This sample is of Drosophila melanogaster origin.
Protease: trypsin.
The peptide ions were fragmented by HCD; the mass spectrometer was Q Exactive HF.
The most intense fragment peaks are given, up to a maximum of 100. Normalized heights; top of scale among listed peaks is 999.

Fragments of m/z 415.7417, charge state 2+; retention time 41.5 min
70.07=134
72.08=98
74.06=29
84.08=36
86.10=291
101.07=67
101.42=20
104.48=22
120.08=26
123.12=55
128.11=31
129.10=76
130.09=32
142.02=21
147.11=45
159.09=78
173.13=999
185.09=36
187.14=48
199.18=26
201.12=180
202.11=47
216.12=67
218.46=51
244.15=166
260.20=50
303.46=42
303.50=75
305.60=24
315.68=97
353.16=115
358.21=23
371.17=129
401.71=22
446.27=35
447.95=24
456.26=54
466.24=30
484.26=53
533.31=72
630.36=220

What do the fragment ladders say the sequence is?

A neutral mass of 829.469 Da follows from the precursor at m/z 415.7417 with charge 2+.

y fragments, read from the C-terminus, starting with one water and one proton (19.018):
y1 147.11: +128.09 = K
y2 260.20: +113.09 = L/I
y3 446.27: +186.07 = W
y4 533.31: +87.04 = S
y5 630.36: +97.05 = P
Gap from the last y ion to MH+: 200.12 = maybe L/I + S, or T + V; order not shown

These singly charged ions give only part of the sequence: [gap 200.12]PSWLK. L stands for leucine or isoleucine, which have the same mass.

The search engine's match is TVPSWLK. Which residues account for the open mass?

TV accounts for the 200.12 gap (calc. 200.116).
The peptide's calculated mass is 829.470 Da.

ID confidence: 0.99
Ions assigned:
70.07 P immonium
72.08 V immonium
74.06 a1
84.08 K-NH3 immonium
86.10 L/I immonium
129.10 y1-H2O
130.09 y1-NH3
147.11 y1
159.09 W immonium
173.13 a2
185.09 int. PS
201.12 b2
260.20 y2
315.68 y5^2+
353.16 int. PSW-H2O
371.17 int. PSW
446.27 y3
484.26 int. PSWL
533.31 y4
630.36 y5